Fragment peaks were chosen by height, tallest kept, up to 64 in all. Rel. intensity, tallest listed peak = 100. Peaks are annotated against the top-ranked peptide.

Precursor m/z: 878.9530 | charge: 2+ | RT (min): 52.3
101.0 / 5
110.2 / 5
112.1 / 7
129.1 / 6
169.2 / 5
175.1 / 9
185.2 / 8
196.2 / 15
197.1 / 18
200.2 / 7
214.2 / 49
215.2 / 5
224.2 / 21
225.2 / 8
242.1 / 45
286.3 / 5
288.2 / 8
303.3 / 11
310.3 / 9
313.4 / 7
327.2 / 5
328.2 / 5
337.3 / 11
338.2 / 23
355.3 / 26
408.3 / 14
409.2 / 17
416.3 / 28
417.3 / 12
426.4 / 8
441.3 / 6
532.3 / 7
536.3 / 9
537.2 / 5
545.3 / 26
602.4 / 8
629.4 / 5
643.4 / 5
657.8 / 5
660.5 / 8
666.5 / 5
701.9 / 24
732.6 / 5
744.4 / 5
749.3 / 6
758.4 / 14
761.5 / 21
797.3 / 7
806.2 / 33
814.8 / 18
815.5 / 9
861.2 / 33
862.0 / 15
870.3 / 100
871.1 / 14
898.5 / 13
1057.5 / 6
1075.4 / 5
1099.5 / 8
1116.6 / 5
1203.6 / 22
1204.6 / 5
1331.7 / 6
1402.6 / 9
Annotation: precursor-H2O++ = 870.3, a2 = 214.2, b2 = 242.1, b13++ or y13-H2O++ = 806.2, y3 = 416.3, b3 = 355.3, y4 = 545.3, y11++ = 701.9, b3-NH3 = 338.2, y9 = 1203.6, y6 = 761.5, b2-H2O = 224.2, y13++ = 814.8, b4-NH3 = 409.2, b4-H2O = 408.3, y12++ = 758.4, y7 = 898.5, b3-H2O = 337.3, y2 = 303.3, y11 = 1402.6, b5-H2O = 536.3, y5 = 660.5, b4 = 426.4, y9++ = 602.4, y8-NH3 = 1099.5, y10 = 1331.7, y1-H2O = 129.1, y10++ = 666.5, y9 M+1 = 1204.6, y6-NH3 = 744.4, a3 = 327.2, y5-NH3 = 643.4, immonium H = 110.2, a1 = 101.0, y8 = 1116.6, y2-NH3 = 286.3
Sequences that fit:
1. QLIAQSW(+31.99)HTDEIRK - 90%
Mods: dioxidation on W7
Chemical formula: C76H121N23O25
Calculated monoisotopic mass: 1755.8904 Da
Precursor mass error: +0.6 ppm
Intensity explained: 71%
Backbone bonds with an ion: 12 of 13
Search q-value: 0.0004
Precursor neutral mass: 1755.891 Da
Residues the ladder does not order: R13-K14

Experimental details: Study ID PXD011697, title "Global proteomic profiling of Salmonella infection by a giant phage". The sample comes from Salmonella phage SPN3US. The sample: material: cells; medium: M9CA medium with glucose. Peptides were produced with trypsin as the protease. Note that the instrument was Orbitrap Fusion Lumos. Expect fragment mass errors of up to 0.5 m/z.